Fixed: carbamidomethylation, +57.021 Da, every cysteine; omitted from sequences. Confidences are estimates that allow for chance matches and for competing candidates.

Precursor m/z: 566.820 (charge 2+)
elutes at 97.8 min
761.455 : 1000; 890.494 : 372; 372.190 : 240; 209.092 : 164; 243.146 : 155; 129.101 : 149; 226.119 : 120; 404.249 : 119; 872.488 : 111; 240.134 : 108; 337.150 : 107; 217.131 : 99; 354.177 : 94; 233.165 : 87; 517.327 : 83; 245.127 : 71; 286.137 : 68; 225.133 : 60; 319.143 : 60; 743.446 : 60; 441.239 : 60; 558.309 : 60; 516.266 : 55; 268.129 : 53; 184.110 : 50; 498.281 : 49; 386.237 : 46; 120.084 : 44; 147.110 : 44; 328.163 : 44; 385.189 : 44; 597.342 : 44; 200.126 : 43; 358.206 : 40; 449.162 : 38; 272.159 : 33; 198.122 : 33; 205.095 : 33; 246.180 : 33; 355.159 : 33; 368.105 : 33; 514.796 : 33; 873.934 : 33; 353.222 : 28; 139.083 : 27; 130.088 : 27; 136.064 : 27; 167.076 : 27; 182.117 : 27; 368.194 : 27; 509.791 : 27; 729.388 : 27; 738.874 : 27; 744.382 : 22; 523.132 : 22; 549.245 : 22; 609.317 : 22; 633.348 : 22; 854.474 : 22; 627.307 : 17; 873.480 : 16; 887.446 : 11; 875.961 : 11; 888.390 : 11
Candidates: {"NKEPFIGTVK": "99%"}
PTMs: none
Molecular formula: C52H85N13O15
Calculated monoisotopic mass: 1131.6288 Da
Intensity explained: 66%
Neutral mass: 1131.625 Da
Order not shown by the fragments: P4-F5, G7-T8
Ion assignments:
761.455 : 1000 = y7; 890.494 : 372 = y8; 372.190 : 240 = b3; 209.092 : 164 = unassigned; 243.146 : 155 = b2; 129.101 : 149 = y1-H2O; 226.119 : 120 = b2-NH3; 404.249 : 119 = y4; 872.488 : 111 = y8-H2O; 240.134 : 108 = unassigned; 337.150 : 107 = unassigned; 217.131 : 99 = internal PF-CO; 354.177 : 94 = b3-H2O; 233.165 : 87 = unassigned; 517.327 : 83 = y5; 245.127 : 71 = internal PF; 286.137 : 68 = unassigned; 225.133 : 60 = b2-H2O; 319.143 : 60 = unassigned; 743.446 : 60 = y7-H2O; 441.239 : 60 = unassigned; 558.309 : 60 = precursor-NH3++; 516.266 : 55 = unassigned; 268.129 : 53 = unassigned; 184.110 : 50 = unassigned; 498.281 : 49 = unassigned; 386.237 : 46 = y4-H2O; 120.084 : 44 = F immonium; 147.110 : 44 = y1; 328.163 : 44 = unassigned; 385.189 : 44 = unassigned; 597.342 : 44 = unassigned; 200.126 : 43 = unassigned; 358.206 : 40 = unassigned; 449.162 : 38 = unassigned; 272.159 : 33 = internal IGT; 198.122 : 33 = unassigned; 205.095 : 33 = unassigned; 246.180 : 33 = y2; 355.159 : 33 = b3-NH3; 368.105 : 33 = unassigned; 514.796 : 33 = unassigned; 873.934 : 33 = unassigned; 353.222 : 28 = unassigned; 139.083 : 27 = unassigned; 130.088 : 27 = y1-NH3; 136.064 : 27 = unassigned; 167.076 : 27 = unassigned; 182.117 : 27 = unassigned; 368.194 : 27 = unassigned; 509.791 : 27 = y9++; 729.388 : 27 = b6; 738.874 : 27 = unassigned; 744.382 : 22 = unassigned; 523.132 : 22 = unassigned; 549.245 : 22 = unassigned; 609.317 : 22 = unassigned; 633.348 : 22 = unassigned; 854.474 : 22 = unassigned; 627.307 : 17 = unassigned; 873.480 : 16 = y8-NH3; 887.446 : 11 = b8; 875.961 : 11 = unassigned; 888.390 : 11 = unassigned

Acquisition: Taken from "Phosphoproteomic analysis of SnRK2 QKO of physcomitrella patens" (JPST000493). Sample details: organism: Physcomitrella patens. Proteolysis: trypsin. The data come from TripleTOF 5600.